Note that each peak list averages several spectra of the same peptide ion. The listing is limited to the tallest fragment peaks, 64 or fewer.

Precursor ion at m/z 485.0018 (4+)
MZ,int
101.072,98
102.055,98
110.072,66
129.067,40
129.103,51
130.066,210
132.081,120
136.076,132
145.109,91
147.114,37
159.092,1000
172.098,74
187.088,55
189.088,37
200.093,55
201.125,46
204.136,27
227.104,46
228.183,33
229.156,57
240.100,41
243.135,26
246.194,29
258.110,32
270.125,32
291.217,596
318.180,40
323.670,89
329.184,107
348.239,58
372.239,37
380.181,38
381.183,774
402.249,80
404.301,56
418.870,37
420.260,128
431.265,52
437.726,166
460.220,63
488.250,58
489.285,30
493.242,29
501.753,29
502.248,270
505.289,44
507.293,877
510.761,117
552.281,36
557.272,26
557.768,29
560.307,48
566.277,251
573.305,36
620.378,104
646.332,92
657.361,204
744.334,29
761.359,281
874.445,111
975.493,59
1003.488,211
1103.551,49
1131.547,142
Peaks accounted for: imm Q at 101.072, imm E at 102.055, tag ion at 145.109, imm W at 159.092, int(IS) at 201.125, int(EQ-H2O) at 240.100, int(LE) at 243.135, int(EQ) at 258.110, y1 at 291.217, b4++ at 323.670, b5++ at 381.183, y2-H2O at 402.249, y2 at 420.260, b6++ at 437.726, y3-H2O at 489.285, b7-H2O++ at 493.242, b7++ at 502.248, y3 at 507.293, b8-H2O++ at 557.272, b8-NH3++ at 557.768, b8++ at 566.277, y4 at 620.378, b4 at 646.332, b5-NH3 at 744.334, b5 at 761.359, b6 at 874.445, a7 at 975.493, b7 at 1003.488, a8 at 1103.551, b8 at 1131.547
Rank 1: [+144.1021]-RETDDLEQWISEK[+144.1021]
P(correct): 99%
PTMs: an iTRAQ 4-plex tag on the N-terminus and an iTRAQ 4-plex tag on K13
Matched intensity: 73%
Cleavages seen: 9 of 12
Stretches of unproven order: R1-D4

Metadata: Taxonomy: Plasmodium falciparum. Fragmentation method: HCD.